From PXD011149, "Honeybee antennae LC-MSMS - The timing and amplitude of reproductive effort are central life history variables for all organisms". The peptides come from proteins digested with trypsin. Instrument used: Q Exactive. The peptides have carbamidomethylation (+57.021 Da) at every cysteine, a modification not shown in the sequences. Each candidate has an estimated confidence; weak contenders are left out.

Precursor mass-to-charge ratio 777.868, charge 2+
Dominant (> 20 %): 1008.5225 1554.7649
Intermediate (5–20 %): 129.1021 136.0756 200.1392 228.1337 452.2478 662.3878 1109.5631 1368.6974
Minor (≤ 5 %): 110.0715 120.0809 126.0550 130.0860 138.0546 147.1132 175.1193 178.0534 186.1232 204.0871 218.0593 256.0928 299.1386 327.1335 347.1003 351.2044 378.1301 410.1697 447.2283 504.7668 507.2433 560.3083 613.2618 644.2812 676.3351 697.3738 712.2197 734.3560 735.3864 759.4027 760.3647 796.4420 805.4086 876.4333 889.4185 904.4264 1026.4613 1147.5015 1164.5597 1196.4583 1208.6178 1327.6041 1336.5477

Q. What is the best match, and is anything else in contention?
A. GCEVTPDVHLSQGR
Conf.: very strong

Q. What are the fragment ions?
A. 110.07: Imm-H | 175.12: y1 | 218.06: b2 | 347.10: b3 | 447.23: y4 | 504.77: y9^2 | 560.31: y5 | 644.28: b6 | 697.37: y6 | 796.44: y7 | 1008.52: y9 | 1109.56: y10 | 1208.62: y11

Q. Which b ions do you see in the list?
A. b2, b3 and b6.